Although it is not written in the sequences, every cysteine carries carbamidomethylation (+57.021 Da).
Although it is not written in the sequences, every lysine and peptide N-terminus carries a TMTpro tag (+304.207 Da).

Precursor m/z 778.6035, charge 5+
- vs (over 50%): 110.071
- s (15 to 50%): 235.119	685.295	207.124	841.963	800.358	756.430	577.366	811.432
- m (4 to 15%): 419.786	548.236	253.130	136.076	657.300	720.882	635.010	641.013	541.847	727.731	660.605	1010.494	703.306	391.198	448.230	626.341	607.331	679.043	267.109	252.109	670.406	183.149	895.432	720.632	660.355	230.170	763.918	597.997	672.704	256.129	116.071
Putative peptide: TKPFAWGDGNHTLFHNPHVNPLPTGYEHP, 99%
Modified residues: only the fixed ones
Elemental formula: C168[13C]14H260N44[15N]4O47
Mass error: +0.8 ppm
Explained intensity: 75%
Bonds covered: 15 of 28
Protein: Cytochrome c oxidase subunit 6A2, mitochondrial (Cox6a2, P43023)
Protein positions: 69-97
Annotated peaks:
mz,ion
110.071,Imm-H
235.119,y2-H2O
685.295,y6-H2O
841.963,b10^2
800.358,y7
756.430,b8^2
577.366,b5^2
811.432,b16^3
419.786,b2^2
548.236,internal PTGYE
253.130,y2
136.076,Imm-Y
641.013,b12^3
541.847,b4^2
727.731,b14^3
1010.494,y9
703.306,y6
448.230,internal NPHV
607.331,b11^3
267.109,internal EH
252.109,internal NH
670.406,b6^2
895.432,y8-H2O
256.129,internal PTG
116.071,y1

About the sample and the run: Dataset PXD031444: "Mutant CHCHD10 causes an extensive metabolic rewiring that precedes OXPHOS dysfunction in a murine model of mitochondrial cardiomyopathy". The sample originates from Mus musculus. Conditions of this sample: material: heart. Peptides were produced with trypsin as the protease. MS instrument: Orbitrap Fusion Lumos | fragmentation: HCD.